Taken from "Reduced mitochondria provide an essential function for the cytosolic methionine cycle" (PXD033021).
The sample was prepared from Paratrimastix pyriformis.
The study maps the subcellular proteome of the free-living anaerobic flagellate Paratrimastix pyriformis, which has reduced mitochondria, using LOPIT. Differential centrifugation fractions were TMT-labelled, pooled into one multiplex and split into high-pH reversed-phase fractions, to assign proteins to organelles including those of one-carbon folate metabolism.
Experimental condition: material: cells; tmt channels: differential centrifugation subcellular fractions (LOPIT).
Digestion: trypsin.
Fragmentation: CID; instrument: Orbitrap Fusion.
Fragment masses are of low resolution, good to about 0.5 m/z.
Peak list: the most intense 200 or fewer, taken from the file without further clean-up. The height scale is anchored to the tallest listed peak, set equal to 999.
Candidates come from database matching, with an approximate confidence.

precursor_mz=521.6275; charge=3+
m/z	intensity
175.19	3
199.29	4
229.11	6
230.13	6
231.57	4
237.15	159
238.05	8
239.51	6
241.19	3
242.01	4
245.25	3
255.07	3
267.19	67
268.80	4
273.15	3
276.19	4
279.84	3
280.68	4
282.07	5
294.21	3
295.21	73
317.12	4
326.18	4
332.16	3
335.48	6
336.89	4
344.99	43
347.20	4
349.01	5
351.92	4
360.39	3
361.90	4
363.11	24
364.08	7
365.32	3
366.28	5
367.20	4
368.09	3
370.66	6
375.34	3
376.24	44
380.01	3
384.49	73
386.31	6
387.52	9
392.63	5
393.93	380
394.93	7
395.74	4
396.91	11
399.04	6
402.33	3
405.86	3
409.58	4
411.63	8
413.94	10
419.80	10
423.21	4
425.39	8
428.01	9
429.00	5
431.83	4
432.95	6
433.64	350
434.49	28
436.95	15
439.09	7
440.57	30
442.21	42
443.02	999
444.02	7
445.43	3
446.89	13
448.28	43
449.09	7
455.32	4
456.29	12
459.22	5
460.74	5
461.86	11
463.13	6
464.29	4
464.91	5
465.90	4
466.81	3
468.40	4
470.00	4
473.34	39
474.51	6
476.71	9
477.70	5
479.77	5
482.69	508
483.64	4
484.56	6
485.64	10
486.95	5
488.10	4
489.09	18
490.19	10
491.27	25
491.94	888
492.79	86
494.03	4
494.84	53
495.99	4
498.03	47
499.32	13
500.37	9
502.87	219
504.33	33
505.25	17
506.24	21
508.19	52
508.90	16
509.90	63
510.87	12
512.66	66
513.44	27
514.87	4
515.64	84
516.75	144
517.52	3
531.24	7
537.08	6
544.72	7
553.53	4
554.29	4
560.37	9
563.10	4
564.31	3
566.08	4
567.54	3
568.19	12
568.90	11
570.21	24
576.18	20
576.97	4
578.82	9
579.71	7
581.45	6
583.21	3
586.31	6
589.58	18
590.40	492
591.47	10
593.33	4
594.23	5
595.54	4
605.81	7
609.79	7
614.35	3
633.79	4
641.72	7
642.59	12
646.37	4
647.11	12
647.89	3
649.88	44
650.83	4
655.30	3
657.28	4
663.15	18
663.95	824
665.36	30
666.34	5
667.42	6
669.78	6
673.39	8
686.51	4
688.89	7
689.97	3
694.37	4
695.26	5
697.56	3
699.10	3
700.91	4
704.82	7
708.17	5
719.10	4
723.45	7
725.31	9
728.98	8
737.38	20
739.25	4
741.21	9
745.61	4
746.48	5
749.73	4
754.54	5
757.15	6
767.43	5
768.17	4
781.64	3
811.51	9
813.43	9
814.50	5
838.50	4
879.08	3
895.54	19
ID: (+229.16)-RPIELGHFFFA, probability 0.99
Molecular formula: C74[13C]4H112N17[15N]O16; Monoisotopic mass: 1561.8608 Da; Share of listed intensity explained: 56%; Cleavages seen: 5 of 10; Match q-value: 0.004; Protein: Lactate dehydrogenase (PAPYR_7734, A0ABQ8UGB2); Species: Paratrimastix pyriformis; Measured neutral mass: 1561.861 Da; Peptide ends: one end was not made by the enzyme
Peak identities:
y2 237.15
b8+++ 393.93
b9+++ 443.02
b6++ 448.28
b10+++ 491.94
precursor-H2O+++ 515.64
b7++ 516.75
b8++ 590.40
b9++ 663.95
b10++ 737.38